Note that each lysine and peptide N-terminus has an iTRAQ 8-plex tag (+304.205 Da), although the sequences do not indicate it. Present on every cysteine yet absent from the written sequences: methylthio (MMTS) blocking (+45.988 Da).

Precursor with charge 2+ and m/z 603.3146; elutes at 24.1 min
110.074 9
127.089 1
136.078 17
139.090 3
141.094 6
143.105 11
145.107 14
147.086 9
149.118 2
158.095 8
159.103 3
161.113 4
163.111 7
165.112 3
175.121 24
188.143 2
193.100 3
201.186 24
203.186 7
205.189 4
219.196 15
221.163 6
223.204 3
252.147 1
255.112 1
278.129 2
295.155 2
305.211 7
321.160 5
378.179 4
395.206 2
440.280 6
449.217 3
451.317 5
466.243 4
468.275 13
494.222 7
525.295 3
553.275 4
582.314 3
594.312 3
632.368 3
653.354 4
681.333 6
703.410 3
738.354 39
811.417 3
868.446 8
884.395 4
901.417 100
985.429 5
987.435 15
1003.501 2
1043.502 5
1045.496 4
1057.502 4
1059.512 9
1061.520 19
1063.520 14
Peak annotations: 175.121 is y1+, 395.206 is y3+, 466.243 is y4+, 553.275 is y5+, 681.333 is y7+, 738.354 is y8+, 468.275 is b1+, 525.295 is b2+, 582.314 is b3+, 653.354 is b4+, 811.417 is b6+, 868.446 is b7+, 158.095 is y1-NH3+, 321.160 is y2-NH3+, 378.179 is y3-NH3+, 449.217 is y4-NH3+, 440.280 is a1+, 594.312 is precursor-H2O++, 136.078 is immonium Y, 305.211 is tag ion
Putative peptide: YGGASAGYR
Match confidence: almost certain
Chemical formula: C46[13C]7H80N15[15N]O16 | Calculated monoisotopic mass: 1204.6143 Da | Precursor mass error: +0.3 ppm | Cleavages seen: 8 of 8 | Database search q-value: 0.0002 | Observed mass: 1204.615 Da

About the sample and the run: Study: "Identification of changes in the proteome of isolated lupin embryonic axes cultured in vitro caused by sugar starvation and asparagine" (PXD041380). The study's record names Lupinus albus and Lupinus mutabilis. Experimental condition: material: embryonic axes; time: 96 h in vitro culture; medium: Heller medium. Protein cleavage by trypsin. Instrument: Q Exactive.